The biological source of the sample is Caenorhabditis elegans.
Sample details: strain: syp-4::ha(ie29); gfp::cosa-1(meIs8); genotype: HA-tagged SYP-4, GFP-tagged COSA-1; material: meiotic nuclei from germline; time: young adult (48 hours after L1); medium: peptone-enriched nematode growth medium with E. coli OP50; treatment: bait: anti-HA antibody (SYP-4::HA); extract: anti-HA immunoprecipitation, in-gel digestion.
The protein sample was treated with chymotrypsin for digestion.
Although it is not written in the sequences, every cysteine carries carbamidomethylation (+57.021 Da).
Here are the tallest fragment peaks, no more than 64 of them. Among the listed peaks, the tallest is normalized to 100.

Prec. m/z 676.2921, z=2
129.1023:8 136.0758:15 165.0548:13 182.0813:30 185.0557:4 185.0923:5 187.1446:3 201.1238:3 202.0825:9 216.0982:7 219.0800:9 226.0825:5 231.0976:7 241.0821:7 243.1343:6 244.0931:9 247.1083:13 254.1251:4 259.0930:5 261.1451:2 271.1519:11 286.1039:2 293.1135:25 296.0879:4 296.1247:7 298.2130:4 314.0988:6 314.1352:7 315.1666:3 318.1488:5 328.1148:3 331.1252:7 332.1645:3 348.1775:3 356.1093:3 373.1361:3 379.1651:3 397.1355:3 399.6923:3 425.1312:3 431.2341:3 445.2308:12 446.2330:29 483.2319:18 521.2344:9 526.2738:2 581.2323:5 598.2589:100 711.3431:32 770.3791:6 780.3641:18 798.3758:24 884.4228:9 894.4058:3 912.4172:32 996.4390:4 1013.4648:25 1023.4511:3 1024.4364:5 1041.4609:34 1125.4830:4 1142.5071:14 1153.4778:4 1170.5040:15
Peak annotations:
b5 598.26
b9 1041.46
b8 912.42
b6 711.34
y1 182.08
y2-H2O 293.11
a9 1013.46
b7 798.38
b4 483.23
b7-H2O 780.36
b10 1170.50
Y immonium 136.08
a10 1142.51
b2 271.15
a8 884.42
b9(2+) 521.23
internal-SN 202.08
internal-NE 244.09
internal-EE-H2O 241.08
internal-NE-CO 216.10
internal-EE-CO 231.10
internal-SNE 331.13
a7 770.38
internal-EE 259.09
b5-NH3 581.23
internal-NE-H2O 226.08
b9-NH3 1024.44
b2-NH3 254.13
b10-NH3 1153.48
internal-IS 201.12
b9-H2O 1023.45
internal-NEE 373.14
internal-PDD 328.11
b7(2+) 399.69
internal-ISN 315.17
b8-H2O 894.41
Match: RNPDDISNEEY [0.99]
Modified residues: none | Precursor error: +0.6 ppm | Intensity explained: 75% | Bonds covered: 8 of 10 | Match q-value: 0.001 | Protein match: Heat shock protein 90 (hsp-90, Q18688) | Taxon: Caenorhabditis elegans | Measured neutral mass: 1350.570 Da | Peptide ends: one end was not made by the enzyme | Stretches of unproven order: R1-N2, P3-D4